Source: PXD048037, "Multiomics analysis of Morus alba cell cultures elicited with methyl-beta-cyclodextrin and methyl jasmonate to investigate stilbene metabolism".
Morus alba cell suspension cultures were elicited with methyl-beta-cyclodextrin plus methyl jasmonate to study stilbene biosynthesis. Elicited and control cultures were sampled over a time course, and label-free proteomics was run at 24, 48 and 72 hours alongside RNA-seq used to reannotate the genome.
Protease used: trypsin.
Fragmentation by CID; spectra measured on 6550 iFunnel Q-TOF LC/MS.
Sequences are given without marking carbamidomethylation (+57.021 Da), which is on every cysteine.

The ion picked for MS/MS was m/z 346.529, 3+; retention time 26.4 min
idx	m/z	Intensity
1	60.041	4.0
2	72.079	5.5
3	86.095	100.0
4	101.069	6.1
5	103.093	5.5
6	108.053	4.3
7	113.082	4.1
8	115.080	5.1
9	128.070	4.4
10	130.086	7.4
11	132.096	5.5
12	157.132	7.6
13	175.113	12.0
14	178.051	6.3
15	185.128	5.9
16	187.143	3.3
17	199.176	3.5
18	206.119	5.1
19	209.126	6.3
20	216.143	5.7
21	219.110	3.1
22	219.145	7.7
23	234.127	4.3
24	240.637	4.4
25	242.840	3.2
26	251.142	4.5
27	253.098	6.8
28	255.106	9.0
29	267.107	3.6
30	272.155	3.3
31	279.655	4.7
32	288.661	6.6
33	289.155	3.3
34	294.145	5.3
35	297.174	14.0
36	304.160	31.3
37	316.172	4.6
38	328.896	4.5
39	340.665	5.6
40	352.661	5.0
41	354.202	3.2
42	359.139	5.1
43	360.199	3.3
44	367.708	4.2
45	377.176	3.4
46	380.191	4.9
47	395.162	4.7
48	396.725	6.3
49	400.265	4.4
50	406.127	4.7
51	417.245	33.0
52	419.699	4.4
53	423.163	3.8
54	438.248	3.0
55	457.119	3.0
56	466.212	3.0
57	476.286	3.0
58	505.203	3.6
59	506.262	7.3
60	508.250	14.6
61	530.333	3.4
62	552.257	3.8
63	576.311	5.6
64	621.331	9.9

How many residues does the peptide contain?
8 amino acid residues.

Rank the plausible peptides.
LHEQLLER (90%)

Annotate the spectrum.
304.160 [y2+], 417.245 [y3+], 209.126 [y3++], 530.333 [y4+], 380.191 [b3+], 508.250 [b4+], 621.331 [b5+], 367.708 [b6++], 267.107 [int HE], 395.162 [int HEQ], 86.095 [imm. L/I], 101.069 [imm. Q]

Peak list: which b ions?
b3, b4, b5 and b6.

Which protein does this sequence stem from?
VPS37 C-terminal domain-containing protein (L484_022617, W9RGK0, Morus notabilis), residues 191 to 198.